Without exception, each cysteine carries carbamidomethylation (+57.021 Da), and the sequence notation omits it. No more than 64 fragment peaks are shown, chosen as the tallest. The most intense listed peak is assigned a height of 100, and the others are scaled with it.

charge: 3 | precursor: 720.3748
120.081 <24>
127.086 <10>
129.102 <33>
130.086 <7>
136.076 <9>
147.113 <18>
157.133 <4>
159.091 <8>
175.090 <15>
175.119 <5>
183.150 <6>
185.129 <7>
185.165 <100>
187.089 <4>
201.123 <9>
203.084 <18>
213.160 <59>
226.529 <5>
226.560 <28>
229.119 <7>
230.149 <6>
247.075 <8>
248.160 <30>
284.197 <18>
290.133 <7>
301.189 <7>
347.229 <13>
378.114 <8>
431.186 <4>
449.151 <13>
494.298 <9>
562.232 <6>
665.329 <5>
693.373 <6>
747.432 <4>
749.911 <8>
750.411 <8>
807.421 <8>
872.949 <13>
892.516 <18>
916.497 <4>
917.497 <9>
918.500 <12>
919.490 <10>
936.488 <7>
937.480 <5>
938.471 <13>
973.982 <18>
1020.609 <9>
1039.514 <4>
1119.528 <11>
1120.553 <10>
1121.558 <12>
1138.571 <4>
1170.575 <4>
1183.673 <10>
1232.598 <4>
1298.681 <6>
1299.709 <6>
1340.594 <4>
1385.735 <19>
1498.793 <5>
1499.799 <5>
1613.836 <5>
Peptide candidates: {"VLAMMDISDYKGDLLFVTK": "99%"}
Calculated monoisotopic mass: 2158.1054 Da
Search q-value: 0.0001
Protein's organism: Fervidobacterium pennivorans
Precursor neutral mass: 2158.103 Da
Order not shown by the fragments: V1-L2, G12-L15
Annotation: 120.081 = Imm-F; 129.102 = y1-H2O; 130.086 = y1-NH3; 136.076 = Imm-Y; 147.113 = y1; 157.133 = internal LA-CO; 175.090 = internal AM-CO; 185.129 = internal LA; 185.165 = a2; 201.123 = internal IS; 203.084 = internal AM; 213.160 = b2; 229.119 = internal DI; 230.149 = y2-H2O; 247.075 = internal MD; 248.160 = y2; 284.197 = b3; 347.229 = y3; 378.114 = internal MMD; 449.151 = internal AMMD; 494.298 = y4; 693.373 = y12++; 749.911 = y13++; 750.411 = y13++ 13C; 807.421 = y14++; 872.949 = y15++; 892.516 = y8; 938.471 = y16++; 973.982 = y17++; 1020.609 = y9; 1183.673 = y10; 1298.681 = y11; 1385.735 = y12; 1498.793 = y13; 1499.799 = y13 13C; 1613.836 = y14

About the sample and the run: Origin (species): Fervidobacterium pennivorans DSM 9078. The sample: strain: DSM 9078; genome: CP003260. Proteins were subjected to digestion with trypsin. Instrument of acquisition: Orbitrap Exploris 480.